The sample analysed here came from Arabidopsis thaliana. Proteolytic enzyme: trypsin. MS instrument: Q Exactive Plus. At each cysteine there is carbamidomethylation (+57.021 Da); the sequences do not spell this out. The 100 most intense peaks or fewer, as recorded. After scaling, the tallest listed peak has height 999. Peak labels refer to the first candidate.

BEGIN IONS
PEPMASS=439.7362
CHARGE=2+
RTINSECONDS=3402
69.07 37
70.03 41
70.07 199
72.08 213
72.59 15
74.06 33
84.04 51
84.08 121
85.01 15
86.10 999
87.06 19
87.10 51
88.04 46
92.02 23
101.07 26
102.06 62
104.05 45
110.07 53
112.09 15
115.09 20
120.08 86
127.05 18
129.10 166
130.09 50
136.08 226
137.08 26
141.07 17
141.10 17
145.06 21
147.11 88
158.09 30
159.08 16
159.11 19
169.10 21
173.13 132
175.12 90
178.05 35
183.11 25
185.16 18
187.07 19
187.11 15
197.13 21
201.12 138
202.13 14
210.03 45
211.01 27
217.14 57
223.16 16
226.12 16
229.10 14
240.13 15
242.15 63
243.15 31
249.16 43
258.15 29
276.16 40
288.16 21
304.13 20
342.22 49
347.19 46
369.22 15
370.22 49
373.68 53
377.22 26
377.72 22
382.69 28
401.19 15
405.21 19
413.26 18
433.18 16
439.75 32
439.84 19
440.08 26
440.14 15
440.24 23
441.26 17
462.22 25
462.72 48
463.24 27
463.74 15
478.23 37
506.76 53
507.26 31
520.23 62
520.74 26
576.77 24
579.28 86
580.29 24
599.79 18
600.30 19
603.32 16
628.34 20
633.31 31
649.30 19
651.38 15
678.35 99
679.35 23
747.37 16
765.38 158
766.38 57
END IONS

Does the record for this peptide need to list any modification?
Modifications to report: none.

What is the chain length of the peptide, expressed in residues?
8 residues in total.

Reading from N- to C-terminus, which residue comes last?
K (lysine).

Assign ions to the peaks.
72.08 [Imm-V]; 74.06 [Imm-T]; 84.04 [Imm-E-H2O]; 84.08 [Imm-K-NH3]; 86.10 [Imm-L/I]; 87.10 [Imm-L/I 13C]; 102.06 [Imm-E]; 104.05 [Imm-M]; 129.10 [y1-H2O]; 130.09 [y1-NH3]; 147.11 [y1]; 159.11 [SV-CO internal]; 169.10 [SV-H2O internal]; 173.13 [a2]; 183.11 [b2-H2O]; 187.11 [SV internal]; 201.12 [b2]; 202.13 [b2 13C]; 258.15 [y2-H2O]; 276.16 [y2]; 288.16 [SVT internal]; 304.13 [TMA internal]; 347.19 [y3]; 433.18 [TMAE internal]; 478.23 [y4]; 579.28 [y5]; 580.29 [y5 13C]; 603.32 [b6]; 678.35 [y6]; 679.35 [y6 13C]; 747.37 [y7-H2O]; 765.38 [y7]; 766.38 [y7 13C]

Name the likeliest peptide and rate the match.
ISVTMAEK
Conf.: 0.99
Could also be: none